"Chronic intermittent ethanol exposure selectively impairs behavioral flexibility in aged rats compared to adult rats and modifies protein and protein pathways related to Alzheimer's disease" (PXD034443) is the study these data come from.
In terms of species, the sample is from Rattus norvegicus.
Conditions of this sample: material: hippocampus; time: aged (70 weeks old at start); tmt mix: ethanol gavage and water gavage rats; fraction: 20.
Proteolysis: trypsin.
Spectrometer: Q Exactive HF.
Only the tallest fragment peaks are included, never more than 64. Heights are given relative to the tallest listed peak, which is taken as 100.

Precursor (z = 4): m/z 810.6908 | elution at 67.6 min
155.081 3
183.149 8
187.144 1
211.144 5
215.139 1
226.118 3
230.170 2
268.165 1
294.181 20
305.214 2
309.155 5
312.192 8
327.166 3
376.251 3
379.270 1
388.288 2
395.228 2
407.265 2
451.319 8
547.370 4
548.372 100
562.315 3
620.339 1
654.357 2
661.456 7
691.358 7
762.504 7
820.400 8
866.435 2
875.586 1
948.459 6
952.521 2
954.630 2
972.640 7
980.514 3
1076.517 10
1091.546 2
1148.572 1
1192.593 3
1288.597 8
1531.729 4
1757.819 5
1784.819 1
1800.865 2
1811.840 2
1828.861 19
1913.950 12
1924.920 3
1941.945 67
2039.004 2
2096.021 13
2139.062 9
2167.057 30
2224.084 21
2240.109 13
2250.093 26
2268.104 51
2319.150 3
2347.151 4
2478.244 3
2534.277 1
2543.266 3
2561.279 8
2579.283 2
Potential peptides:
1. [TMTpro]-AGEEEQQPDSRPEALPGATPLTLPK[TMTpro], probability 99%
Mods: a TMTpro tag on the N-terminus and a TMTpro tag on K25; Monoisotopic mass: 3238.7331 Da; Mass error: +0.3 ppm; Cleavages seen: 20 of 24; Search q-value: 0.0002; Protein match: Protein piccolo (Pclo, Q9JKS6); Taxon: Rattus norvegicus; Order not shown by the fragments: G2-E3, P8-D9, S10-R11, P12-E13
Ions assigned: internal PG 155.08, internal LP-CO 183.15, internal LT-CO 187.14, internal LP 211.14, internal LT 215.14, internal QP 226.12, internal LPG 268.17, internal TPL-H2O 294.18, cleaved tag 305.21, internal TPL 312.19, internal PGAT 327.17, b1 376.25, y1 451.32, y2 548.37, b3 562.32, y3 661.46, b4 691.36, y4 762.50, b5 820.40, y5 875.59, b6 948.46, y6-H2O 954.63, y6 972.64, b7 1076.52, b9 1288.60, b11 1531.73, b13 1757.82, a14 1800.87, b14-NH3 1811.84, b14 1828.86, a15 1913.95, b15-NH3 1924.92, b15 1941.95, b16 2039.00, b17 2096.02, a18 2139.06, b18 2167.06, a19 2240.11, b19-H2O 2250.09, b19 2268.10, b20-H2O 2347.15, b21 2478.24, b22-H2O 2561.28, b22 2579.28